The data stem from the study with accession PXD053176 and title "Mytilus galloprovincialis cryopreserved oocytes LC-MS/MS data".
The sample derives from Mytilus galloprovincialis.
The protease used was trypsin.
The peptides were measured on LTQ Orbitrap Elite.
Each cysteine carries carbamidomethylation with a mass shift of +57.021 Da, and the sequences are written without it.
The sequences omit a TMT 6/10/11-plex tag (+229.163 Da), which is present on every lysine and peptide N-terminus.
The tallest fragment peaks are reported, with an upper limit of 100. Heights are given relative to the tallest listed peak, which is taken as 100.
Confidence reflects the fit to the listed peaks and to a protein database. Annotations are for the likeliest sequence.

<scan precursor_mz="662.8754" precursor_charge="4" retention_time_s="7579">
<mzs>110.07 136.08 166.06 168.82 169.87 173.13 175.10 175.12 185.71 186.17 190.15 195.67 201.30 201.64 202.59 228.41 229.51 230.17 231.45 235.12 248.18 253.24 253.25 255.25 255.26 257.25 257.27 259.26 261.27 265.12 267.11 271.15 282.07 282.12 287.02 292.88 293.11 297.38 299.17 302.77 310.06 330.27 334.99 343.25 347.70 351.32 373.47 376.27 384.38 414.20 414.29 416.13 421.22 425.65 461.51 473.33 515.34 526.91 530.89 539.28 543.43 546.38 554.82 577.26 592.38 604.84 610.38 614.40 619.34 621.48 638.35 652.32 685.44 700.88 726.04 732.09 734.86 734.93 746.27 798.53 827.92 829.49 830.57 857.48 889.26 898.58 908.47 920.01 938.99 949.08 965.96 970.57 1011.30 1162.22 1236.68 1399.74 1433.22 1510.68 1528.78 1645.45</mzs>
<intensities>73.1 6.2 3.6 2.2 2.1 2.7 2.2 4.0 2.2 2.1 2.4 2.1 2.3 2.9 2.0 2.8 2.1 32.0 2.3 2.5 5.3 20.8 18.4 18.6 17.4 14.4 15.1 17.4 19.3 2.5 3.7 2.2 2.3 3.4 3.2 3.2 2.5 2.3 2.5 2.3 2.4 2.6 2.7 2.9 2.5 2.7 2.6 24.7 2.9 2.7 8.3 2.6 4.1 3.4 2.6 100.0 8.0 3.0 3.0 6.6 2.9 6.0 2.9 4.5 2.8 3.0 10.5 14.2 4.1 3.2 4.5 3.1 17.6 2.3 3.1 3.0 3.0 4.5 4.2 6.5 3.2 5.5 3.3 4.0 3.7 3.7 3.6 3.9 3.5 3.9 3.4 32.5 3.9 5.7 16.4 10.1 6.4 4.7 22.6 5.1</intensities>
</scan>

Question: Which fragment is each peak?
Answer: 110.07: immonium H, 136.08: immonium Y, 230.17: tag ion, 235.12: HP internal, 265.12: EY-28 internal, 267.11: HE internal, 293.11: EY internal, 299.17: GGAI internal, 343.25: b1, 376.27: y1, 414.29: b2, 473.33: y2, 515.34: b3, 592.38: y3-18, 610.38: y3, 614.40: b4, 685.44: b5, 798.53: b6, 970.57: b8, 1236.68: b10, 1399.74: b11, 1528.78: b12

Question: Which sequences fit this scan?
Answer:
- LATVAIGDHEYEVGGAIIHPK (0.99)

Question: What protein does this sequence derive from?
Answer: Prenylcysteine oxidase / farnesylcysteine lyase (MGAL_10B029304, A0A8B6ET55), residues 66 to 86.

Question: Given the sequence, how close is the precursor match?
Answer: The error is -0.5 ppm relative to the theoretical m/z of 662.8758.

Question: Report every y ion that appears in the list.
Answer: y1, y2 and y3.

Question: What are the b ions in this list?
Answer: b1, b2, b3, b4, b5, b6, b8, b10, b11 and b12.